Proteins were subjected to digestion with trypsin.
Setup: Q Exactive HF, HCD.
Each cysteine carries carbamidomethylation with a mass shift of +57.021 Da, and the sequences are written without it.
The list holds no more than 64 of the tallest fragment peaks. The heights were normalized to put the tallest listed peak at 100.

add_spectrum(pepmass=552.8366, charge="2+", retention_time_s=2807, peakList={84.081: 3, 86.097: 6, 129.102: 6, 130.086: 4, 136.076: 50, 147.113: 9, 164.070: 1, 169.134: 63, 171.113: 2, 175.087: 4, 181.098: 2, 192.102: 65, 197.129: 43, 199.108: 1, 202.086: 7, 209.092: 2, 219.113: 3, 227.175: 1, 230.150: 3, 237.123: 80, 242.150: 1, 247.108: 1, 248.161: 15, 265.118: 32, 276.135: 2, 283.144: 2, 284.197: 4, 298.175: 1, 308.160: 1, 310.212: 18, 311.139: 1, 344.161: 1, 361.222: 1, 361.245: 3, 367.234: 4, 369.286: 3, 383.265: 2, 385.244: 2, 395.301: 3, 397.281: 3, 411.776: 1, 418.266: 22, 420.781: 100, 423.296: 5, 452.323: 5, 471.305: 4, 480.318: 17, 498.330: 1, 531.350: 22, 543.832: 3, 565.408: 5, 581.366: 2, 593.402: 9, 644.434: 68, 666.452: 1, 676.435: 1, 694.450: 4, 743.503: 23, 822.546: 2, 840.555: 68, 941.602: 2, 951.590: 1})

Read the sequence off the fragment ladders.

A neutral mass of 1103.659 Da follows from the precursor at m/z 552.8366 with charge 2+.

y ladder, starting at 19.018 for water plus a proton, read from the C-terminus:
y1 147.113: +128.095 = K
y2 248.161: +101.048 = T
y3 361.245: +113.084 = L/I
y4 418.266: +57.021 = G
y5 531.350: +113.084 = L/I
y6 644.434: +113.084 = L/I
y7 743.503: +99.069 = V
y8 840.555: +97.052 = P
y9 941.602: +101.047 = T
How far from the last y ion to MH+? 163.06 = Y

The matched peptide reads YTPVLLGITK and has a calculated mass of 1103.659 Da. The steps do not tell L from I, so the letters chosen there are not shown by the ladders.

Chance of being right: 99%
Peak labels:
y8^2: 420.781
a2: 237.123
y8: 840.555
y6: 644.434
int. PV-CO: 169.134
immonium Y: 136.076
int. PV: 197.129
b2: 265.118
y7: 743.503
y4: 418.266
y5: 531.350
int. PVL: 310.212
int. PVLLG: 480.318
y2: 248.161
int. PVLLGI: 593.402
y1: 147.113
immonium L/I: 86.097
y1-H2O: 129.102
int. PVLL: 423.296
int. LLG: 284.197
y1-NH3: 130.086
y9^2: 471.305
y3: 361.245
y2-H2O: 230.150
p-H2O^2: 543.832
immonium K-NH3: 84.081
int. LLGI: 397.281
y8-H2O: 822.546
y9: 941.602
int. LGIT: 385.244
int. LG: 171.113
int. TP-H2O: 181.098
int. VLLG: 383.265
int. TPV: 298.175
b2-H2O: 247.108
int. TP: 199.108
int. LL: 227.175
b3-H2O: 344.161
y8-H2O^2: 411.776